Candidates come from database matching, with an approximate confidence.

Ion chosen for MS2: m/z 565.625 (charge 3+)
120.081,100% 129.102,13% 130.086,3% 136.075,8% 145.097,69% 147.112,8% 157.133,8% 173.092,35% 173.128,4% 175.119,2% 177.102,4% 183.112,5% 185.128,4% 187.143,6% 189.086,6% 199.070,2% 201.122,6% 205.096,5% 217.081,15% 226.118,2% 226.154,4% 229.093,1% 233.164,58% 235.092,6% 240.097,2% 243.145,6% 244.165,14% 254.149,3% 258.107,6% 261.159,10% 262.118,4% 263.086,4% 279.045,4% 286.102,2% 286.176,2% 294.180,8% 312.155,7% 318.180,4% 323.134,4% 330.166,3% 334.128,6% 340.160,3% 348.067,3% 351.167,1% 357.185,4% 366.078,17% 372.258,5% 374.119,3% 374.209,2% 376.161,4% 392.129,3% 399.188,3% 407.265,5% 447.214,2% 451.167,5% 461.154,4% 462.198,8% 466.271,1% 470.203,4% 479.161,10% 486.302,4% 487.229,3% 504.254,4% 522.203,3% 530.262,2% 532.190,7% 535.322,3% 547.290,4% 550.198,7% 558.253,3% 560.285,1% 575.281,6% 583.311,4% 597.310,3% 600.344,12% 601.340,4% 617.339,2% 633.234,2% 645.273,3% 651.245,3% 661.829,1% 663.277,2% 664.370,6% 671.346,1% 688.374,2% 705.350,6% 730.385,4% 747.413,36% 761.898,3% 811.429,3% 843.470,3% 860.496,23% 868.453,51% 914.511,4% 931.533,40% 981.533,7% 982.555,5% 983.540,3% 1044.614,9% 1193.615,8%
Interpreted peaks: 147.112 -> y1 | 244.165 -> y2 | 372.258 -> y3 | 486.302 -> y4 | 600.344 -> y5 | 747.413 -> y6 | 374.209 -> y6(2+) | 860.496 -> y7 | 931.533 -> y8 | 466.271 -> y8(2+) | 1044.614 -> y9 | 1193.615 -> y10 | 597.310 -> y10(2+) | 661.829 -> y11(2+) | 705.350 -> y12(2+) | 173.092 -> b2 | 286.176 -> b3 | 651.245 -> b6 | 129.102 -> y1-H2O | 130.086 -> y1-NH3 | 226.154 -> y2-H2O | 583.311 -> y5-NH3 | 730.385 -> y6-NH3 | 843.470 -> y7-NH3 | 914.511 -> y8-NH3 | 633.234 -> b6-H2O | 145.097 -> a2 | 157.133 -> internal AL-CO | 173.128 -> internal LS-CO | 183.112 -> internal LS-H2O | 185.128 -> internal AL | 189.086 -> internal SE-CO | 199.070 -> internal SE-H2O | 201.122 -> internal LS | 217.081 -> internal SE | 229.093 -> internal NN | 233.164 -> internal IF-CO | 235.092 -> internal C[Methylthio]I-CO | 243.145 -> internal NK | 261.159 -> internal IF | 262.118 -> internal FN | 263.086 -> internal C[Methylthio]I | 279.045 -> internal EC[Methylthio] | 312.155 -> internal LSE-H2O | 330.166 -> internal LSE | 348.067 -> internal SEC[Methylthio]-H2O | 357.185 -> internal NNK | 366.078 -> internal SEC[Methylthio] | 374.119 -> internal EC[Methylthio]I-H2O | 376.161 -> internal FNN | 392.129 -> internal EC[Methylthio]I | 479.161 -> internal LSEC[Methylthio] | 504.254 -> internal FNNK | 120.081 -> imm F
Top candidate: TALSEC[Methylthio]IAIFNNKPK
Match probability: 99%
Modifications: methylthio (MMTS) blocking on C6
Chemical formula: C74H123N19O22S2
Monoisotopic mass: 1693.8531 Da
Matched intensity: 73%
Backbone bonds with an ion: 13 of 14
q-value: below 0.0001
From protein: ADP-ribosylation factor guanine nucleotide-exchange factor SEC7 (SEC7, P11075)
Residues: 829-843
Species: Saccharomyces cerevisiae
Neutral mass: 1693.853 Da
Residues the ladder does not order: T1-A2

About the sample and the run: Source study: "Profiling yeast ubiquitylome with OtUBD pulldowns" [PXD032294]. Sample source (organism): Saccharomyces cerevisiae. Sample conditions: material: whole cell lysate, affinity pulldown eluate; medium: YPD; time: mid-exponential phase. Protease for the digest: trypsin. For these measurements the instrument was Q Exactive.